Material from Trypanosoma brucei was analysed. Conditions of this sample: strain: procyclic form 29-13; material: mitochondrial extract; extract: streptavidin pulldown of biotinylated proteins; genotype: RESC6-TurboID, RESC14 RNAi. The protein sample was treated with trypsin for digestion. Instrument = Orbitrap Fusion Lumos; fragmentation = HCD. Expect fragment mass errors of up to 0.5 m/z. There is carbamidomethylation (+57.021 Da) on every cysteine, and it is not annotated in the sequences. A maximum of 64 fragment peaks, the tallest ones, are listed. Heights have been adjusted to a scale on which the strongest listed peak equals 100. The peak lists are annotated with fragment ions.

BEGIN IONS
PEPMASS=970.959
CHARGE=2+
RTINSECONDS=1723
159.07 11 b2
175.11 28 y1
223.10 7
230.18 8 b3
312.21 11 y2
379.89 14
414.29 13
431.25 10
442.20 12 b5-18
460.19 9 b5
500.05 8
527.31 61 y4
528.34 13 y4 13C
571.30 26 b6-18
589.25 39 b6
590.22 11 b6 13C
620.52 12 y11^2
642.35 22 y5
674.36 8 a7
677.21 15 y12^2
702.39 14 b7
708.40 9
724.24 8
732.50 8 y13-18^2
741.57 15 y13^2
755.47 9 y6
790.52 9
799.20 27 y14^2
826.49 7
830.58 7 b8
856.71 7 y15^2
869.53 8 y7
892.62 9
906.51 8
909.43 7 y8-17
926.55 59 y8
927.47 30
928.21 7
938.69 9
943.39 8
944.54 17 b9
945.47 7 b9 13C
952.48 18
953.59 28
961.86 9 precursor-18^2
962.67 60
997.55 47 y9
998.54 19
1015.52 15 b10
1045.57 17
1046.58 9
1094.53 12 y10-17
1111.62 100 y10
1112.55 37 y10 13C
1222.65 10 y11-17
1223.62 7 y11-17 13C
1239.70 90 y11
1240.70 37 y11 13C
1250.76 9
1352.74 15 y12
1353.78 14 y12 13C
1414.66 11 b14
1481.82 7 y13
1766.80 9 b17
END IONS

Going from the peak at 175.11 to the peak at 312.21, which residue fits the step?
Gap: 137.10 | Match: histidine (H) | Residue mass: 137.06

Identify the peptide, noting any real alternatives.
SAADDEIKNAGNLDSQHR
Posterior probability: 0.99
Lower-ranked matches: n/a

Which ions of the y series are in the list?
y1, y2, y4, y5, y6, y7, y8, y9, y10, y11, y12, y13, y14 and y15.

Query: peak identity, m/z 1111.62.
Ion: y10. m/z: 1111.62. Corresponds to the last 10 residues (NAGNLDSQHR), charge 1+.